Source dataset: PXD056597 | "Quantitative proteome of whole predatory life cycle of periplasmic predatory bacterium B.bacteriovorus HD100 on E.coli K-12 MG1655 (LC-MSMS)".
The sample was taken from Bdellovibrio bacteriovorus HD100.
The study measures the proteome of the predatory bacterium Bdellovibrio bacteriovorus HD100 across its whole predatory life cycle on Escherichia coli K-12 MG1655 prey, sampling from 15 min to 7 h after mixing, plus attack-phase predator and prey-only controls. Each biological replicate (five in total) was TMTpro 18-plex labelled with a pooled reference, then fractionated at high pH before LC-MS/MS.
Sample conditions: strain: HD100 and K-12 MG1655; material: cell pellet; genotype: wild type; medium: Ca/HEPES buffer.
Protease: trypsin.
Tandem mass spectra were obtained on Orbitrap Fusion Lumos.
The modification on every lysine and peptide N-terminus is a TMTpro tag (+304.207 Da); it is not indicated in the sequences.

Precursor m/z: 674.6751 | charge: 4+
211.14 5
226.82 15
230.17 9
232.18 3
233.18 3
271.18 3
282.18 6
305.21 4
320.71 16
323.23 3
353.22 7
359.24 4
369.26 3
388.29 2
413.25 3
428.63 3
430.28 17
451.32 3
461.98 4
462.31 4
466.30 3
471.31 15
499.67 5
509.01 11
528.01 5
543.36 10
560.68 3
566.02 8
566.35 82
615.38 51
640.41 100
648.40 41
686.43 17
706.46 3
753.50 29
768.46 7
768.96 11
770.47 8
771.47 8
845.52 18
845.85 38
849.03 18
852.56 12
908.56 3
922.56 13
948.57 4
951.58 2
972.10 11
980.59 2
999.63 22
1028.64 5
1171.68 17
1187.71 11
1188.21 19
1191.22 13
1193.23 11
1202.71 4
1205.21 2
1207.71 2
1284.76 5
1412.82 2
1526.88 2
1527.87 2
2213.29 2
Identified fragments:
int LP 211.14
y2-NH3 271.18
int PIA 282.18
intact tag 305.21
y6^2+ 320.71
int PIAA 353.22
y3 359.24
b1^2+ 369.26
y4-NH3 413.25
b3^3+ 428.63
y4 430.28
int PIAAI 466.30
b4^3+ 471.31
b5^3+ 509.01
b6^3+ 528.01
y5 543.36
b7^3+ 566.35
b8^3+ 615.38
y6 640.41
b9^3+ 648.40
b4^2+ 706.46
y7 753.50
b7^2+ 849.03
y8 852.56
b8^2+ 922.56
b9^2+ 972.10
y9 999.63
b10^2+ 1028.64
y11 1171.68
y12 1284.76
y13 1412.82
Assignment: KKNQLGDFVLPIAAIR (confident)
Modified residues: only the fixed ones; Calculated mass: 2694.6730 Da; Precursor error: -0.6 ppm; Cleavages seen: 12 of 15; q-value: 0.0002; From protein: AMP nucleosidase (amn, Q6MNL5); Residues the ladder does not order: K2-N3, A14-R16